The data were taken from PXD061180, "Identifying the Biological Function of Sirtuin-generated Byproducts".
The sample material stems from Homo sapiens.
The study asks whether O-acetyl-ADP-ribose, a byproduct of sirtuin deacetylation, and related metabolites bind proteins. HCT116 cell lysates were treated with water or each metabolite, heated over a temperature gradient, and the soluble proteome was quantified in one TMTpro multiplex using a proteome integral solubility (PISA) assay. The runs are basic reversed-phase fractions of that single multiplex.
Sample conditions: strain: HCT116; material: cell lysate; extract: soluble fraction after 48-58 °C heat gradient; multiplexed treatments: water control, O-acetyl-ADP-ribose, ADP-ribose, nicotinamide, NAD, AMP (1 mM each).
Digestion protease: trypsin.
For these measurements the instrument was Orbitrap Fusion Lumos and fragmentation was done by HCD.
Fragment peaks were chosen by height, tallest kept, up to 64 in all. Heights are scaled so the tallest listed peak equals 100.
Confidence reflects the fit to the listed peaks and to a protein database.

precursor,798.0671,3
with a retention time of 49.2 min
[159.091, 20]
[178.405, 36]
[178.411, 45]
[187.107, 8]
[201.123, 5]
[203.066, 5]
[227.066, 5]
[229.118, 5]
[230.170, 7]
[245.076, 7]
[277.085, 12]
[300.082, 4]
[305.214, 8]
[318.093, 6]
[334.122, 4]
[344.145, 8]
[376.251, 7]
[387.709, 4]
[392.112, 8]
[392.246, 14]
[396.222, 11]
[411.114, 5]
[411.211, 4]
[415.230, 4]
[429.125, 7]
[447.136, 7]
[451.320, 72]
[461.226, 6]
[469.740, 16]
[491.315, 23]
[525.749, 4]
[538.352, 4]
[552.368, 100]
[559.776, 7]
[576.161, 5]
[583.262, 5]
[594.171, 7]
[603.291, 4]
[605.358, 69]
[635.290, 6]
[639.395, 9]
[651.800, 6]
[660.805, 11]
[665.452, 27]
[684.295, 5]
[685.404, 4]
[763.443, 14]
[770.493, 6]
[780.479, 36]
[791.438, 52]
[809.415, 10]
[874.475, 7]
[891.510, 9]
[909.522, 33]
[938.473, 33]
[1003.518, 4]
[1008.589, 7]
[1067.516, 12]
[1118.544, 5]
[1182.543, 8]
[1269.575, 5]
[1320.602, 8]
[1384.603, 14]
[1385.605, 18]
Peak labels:
451.320  y1+ +K(+304.21)
552.368  y2+ +T
665.452  y3+ +L
780.479  y4+ +D
909.522  y5+ +E
1008.589  y6+ +V
392.246  b1+ +(+304.21)-S
491.315  b2+ +V
605.358  b3+ +N
791.438  b4+ +W
938.473  b5+ +M(+15.99)
1067.516  b6+ +E
1182.543  b7+ +D
1269.575  b8+ +S
1384.603  b9+ +D
891.510  y5-H2O+
874.475  b5-CH4SO+
1003.518  b6-CH4SO+
1118.544  b7-CH4SO+
1320.602  b9-CH4SO+
763.443  a4+
201.123  internal-VE-CO
203.066  internal-DS
227.066  internal-ED-H2O
229.118  internal-VE
245.076  internal-ED
277.085  internal-M(+15.99)E
300.082  internal-DSD-H2O
318.093  internal-DSD
334.122  internal-WM(+15.99)
344.145  internal-DVE
392.112  internal-M(+15.99)ED
447.136  internal-EDSD
159.091  imm. W
305.214  whole tag
1385.605  b9+ iso1
Suggested sequence: (+304.21)-SVNWM(+15.99)EDSDVEDLTK(+304.21)
Probability: 99%
Alternative assignments: -
Elemental formula: C90[13C]14H164N20[15N]4O37S; Calculated monoisotopic mass: 2391.1761 Da; Explained intensity: 73%; Bond coverage: 14 of 14; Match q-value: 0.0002; Protein: Legumain (LGMN, Q99538); Precursor neutral mass: 2391.179 Da